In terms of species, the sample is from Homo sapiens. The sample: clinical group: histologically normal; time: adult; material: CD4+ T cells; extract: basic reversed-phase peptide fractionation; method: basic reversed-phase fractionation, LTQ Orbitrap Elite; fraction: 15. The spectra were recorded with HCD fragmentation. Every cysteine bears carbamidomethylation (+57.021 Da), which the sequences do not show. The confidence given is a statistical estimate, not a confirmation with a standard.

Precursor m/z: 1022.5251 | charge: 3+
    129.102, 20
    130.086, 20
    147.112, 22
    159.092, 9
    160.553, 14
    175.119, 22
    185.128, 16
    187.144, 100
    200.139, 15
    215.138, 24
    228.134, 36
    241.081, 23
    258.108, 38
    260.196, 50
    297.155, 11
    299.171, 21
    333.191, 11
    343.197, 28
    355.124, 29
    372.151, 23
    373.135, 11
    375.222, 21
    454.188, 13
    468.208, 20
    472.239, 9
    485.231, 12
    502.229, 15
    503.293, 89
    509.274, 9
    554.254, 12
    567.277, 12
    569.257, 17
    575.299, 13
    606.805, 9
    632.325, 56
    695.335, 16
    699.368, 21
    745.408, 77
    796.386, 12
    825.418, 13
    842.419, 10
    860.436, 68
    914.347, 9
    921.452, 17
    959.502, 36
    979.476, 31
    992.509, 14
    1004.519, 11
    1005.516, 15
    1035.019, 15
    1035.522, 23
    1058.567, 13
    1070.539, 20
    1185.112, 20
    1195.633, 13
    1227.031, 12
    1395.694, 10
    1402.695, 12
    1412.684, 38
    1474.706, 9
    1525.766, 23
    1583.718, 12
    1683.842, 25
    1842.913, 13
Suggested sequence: TIQENLNLALNSASAIGCHVVN[Deamidated]IGAEDLK
P(correct): 99%
Theoretical neutral mass: 3064.5499 Da
Precursor mass error: +1.2 ppm
Share of listed intensity explained: 66%
Bonds covered: 20 of 28
Taxon: Homo sapiens
Measured neutral mass: 3064.553 Da
Assigned peaks: 147.11 -> y1 | 260.20 -> y2 | 375.22 -> y3 | 575.30 -> y5 | 632.33 -> y6 | 745.41 -> y7 | 860.44 -> y8 | 959.50 -> y9 | 1058.57 -> y10 | 1195.63 -> y11 | 1412.68 -> y13 | 1525.77 -> y14 | 1683.84 -> y16 | 842.42 -> y16^2 | 921.45 -> y18^2 | 1035.02 -> y20^2 | 1070.54 -> y21^2 | 215.14 -> b2 | 343.20 -> b3 | 472.24 -> b4 | 699.37 -> b6 | 129.10 -> y1-H2O | 130.09 -> y1-NH3 | 569.26 -> b5-NH3 | 796.39 -> b7-NH3 | 187.14 -> a2 | 185.13 -> internal LA | 200.14 -> internal NL-CO | 228.13 -> internal NL | 258.11 -> internal QE | 299.17 -> internal NLA | 372.15 -> internal QEN | 373.14 -> internal GAED | 454.19 -> internal GCHV | 1035.52 -> y20^2 iso1